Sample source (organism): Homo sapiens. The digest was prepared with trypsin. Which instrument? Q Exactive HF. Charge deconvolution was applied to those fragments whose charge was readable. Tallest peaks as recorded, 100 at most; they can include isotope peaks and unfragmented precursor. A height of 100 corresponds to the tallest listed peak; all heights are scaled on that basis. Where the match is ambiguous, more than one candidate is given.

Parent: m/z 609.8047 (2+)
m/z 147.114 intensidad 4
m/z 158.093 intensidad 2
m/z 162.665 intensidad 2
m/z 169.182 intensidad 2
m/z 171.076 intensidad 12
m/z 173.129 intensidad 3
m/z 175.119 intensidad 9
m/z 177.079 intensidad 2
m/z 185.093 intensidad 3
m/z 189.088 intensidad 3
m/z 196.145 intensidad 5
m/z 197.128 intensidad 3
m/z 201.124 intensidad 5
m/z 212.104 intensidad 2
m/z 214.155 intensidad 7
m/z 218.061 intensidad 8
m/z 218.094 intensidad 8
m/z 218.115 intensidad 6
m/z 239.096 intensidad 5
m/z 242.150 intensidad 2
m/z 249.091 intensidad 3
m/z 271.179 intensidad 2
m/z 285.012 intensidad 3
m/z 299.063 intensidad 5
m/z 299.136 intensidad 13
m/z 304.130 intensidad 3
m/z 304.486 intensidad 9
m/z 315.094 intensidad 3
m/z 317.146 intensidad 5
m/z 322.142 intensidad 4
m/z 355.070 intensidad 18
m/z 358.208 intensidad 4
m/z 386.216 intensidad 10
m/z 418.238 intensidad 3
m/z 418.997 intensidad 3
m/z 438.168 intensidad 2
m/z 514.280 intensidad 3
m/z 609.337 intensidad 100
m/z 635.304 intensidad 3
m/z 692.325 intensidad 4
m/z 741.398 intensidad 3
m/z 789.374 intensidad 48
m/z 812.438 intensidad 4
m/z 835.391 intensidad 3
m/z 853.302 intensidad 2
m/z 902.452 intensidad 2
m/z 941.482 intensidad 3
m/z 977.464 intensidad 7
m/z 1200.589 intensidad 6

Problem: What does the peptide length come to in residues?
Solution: It contains 12 residues.

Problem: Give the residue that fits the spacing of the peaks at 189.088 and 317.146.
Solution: gap=128.058; residue=glutamine (Q); residue mass=128.059

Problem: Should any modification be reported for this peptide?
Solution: Modifications to report: none.

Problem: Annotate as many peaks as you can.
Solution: 789.37 = y8 | 299.14 = b3-H2O | 171.08 = b2-H2O | 317.15 = b3 | 147.11 = y1 | 692.33 = y7 | 189.09 = b2 | 635.30 = y6 | 212.10 = int(PGG) | 902.45 = y9

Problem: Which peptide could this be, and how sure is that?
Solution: STQLPGGENSTK
Estimated probability: 0.99

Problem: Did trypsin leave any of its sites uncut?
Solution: No missed cleavages.

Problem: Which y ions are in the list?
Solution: y1, y6, y7, y8 and y9.